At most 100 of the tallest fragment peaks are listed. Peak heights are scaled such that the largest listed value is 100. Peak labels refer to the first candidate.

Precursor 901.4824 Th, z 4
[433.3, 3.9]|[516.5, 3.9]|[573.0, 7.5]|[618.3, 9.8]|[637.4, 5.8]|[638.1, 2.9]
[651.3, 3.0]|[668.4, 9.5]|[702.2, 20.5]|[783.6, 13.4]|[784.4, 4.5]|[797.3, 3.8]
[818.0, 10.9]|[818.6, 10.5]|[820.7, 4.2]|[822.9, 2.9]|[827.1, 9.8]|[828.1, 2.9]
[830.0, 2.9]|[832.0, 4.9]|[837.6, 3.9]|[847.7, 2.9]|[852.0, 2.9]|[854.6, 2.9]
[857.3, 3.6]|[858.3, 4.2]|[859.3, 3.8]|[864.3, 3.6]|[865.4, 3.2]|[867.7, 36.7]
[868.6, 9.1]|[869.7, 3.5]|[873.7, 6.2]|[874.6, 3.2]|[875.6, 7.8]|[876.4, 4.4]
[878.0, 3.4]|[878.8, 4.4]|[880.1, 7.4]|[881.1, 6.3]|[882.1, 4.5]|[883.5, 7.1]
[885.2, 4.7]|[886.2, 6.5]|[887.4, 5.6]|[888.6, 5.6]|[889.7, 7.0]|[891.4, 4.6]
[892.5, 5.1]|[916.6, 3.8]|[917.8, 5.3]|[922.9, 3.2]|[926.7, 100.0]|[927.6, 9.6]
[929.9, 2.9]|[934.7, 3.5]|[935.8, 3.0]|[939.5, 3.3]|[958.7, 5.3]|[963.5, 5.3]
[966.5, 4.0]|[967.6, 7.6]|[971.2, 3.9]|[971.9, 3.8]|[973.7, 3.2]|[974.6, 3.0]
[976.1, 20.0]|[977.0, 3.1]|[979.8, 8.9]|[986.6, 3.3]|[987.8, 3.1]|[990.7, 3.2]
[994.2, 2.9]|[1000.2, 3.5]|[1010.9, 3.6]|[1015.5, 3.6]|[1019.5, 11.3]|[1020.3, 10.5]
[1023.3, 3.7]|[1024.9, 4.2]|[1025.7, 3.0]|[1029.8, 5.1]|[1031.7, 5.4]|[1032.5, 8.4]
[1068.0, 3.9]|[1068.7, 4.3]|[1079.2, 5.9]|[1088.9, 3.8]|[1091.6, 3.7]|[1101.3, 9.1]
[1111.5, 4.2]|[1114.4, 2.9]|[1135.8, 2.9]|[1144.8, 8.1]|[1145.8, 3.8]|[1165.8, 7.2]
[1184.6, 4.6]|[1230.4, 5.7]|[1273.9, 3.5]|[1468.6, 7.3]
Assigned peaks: y6 = 668.4, y14³⁺ = 618.3, y15²⁺ = 976.1, y16²⁺ = 1019.5, y17²⁺ = 1101.3, b7 = 1031.7, b8 = 1144.8, b9 = 1273.9, b10²⁺ = 702.2, b11²⁺ = 783.6, b12²⁺ = 827.1, b13-H2O²⁺ = 867.7, y14²⁺ or y8 = 926.7, b8 M+1 = 1145.8
Leading candidate: (tmt)-IVLFDTLLEEYSVPNK(tmt)DNQEEPGLEPR, 0.99
Modified residues: a TMT 6/10/11-plex tag on the N-terminus and a TMT 6/10/11-plex tag on K16 | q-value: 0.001 | Neutral mass: 3601.900 Da

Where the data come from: Sample: Rattus norvegicus. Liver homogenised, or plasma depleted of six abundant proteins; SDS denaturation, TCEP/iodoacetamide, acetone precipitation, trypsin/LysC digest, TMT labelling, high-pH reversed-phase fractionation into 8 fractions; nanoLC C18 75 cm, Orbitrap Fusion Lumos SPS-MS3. Proteins were subjected to digestion with trypsin. Spectra were acquired by CID fragmentation; the instrument was Orbitrap Fusion Lumos. Fragments were measured at unit resolution, so match them within 0.5 m/z.